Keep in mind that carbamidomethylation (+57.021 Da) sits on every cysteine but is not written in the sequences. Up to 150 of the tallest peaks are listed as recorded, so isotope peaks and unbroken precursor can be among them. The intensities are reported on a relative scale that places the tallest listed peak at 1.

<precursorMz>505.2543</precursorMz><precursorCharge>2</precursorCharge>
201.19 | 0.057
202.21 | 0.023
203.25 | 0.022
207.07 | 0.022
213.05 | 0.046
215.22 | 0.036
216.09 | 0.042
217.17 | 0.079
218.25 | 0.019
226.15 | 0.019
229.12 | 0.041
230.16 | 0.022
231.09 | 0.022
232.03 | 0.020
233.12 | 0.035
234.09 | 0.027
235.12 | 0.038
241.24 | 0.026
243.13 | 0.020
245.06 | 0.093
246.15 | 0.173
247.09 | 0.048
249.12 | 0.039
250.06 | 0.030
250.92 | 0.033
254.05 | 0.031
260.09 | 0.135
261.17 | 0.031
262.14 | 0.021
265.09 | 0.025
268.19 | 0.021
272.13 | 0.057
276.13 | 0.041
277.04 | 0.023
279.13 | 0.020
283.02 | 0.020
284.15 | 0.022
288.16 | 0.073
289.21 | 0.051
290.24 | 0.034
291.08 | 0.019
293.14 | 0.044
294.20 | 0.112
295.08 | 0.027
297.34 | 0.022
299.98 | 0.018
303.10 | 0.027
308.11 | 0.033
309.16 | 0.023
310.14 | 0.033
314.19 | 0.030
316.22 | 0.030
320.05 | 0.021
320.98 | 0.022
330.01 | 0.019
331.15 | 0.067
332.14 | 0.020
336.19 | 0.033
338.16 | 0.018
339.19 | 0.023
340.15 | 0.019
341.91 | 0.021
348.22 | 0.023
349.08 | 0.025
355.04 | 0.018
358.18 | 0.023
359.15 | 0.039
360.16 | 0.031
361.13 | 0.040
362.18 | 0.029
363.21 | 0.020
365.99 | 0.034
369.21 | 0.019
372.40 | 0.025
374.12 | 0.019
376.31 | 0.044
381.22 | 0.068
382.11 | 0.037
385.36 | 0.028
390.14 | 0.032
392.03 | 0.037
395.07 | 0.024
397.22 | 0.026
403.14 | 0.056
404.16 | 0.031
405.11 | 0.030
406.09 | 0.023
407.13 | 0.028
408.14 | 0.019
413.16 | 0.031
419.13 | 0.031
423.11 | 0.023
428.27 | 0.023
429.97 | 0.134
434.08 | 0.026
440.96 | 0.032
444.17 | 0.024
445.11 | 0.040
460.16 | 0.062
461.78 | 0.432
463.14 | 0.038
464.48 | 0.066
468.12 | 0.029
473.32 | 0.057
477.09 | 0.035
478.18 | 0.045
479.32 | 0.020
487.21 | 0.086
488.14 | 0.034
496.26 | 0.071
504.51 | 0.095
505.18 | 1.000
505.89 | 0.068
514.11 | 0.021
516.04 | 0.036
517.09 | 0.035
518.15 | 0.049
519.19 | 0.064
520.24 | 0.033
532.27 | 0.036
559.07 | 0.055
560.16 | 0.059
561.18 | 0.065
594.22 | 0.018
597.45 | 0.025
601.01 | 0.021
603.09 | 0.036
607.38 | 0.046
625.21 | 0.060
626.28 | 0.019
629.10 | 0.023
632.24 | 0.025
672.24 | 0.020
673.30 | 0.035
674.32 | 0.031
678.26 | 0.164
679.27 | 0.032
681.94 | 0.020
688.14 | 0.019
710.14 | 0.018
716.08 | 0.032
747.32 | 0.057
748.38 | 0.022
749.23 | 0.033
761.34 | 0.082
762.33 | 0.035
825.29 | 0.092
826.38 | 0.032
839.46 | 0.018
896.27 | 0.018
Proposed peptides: {"SPM(+15.99)AEALFK": "99%"}
Mods: oxidation on M3 | Chemical formula: C45H72N10O14S | Explained intensity: 17% | Observed mass: 1008.494 Da
Assigned peaks: 461.78 (y8²⁺), 678.26 (y6), 294.20 (y2), 825.29 (y7), 496.26 (precursor-H2O²⁺), 403.14 (b4), 607.38 (y5), 478.18 (y4), 276.13 (y2-H2O), 603.09 (b6), 532.27 (b5), 826.38 (y7+i), 679.27 (y6+i), 407.13 (y3), 514.11 (b5-H2O)

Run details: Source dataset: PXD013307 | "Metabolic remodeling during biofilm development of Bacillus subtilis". Organism of origin: Bacillus subtilis subsp. subtilis NCIB 3610 = ATCC 6051 = DSM 10. enzyme=trypsin. The fragments were produced by HCD. The fragment scans are low resolution (about ±0.5 m/z).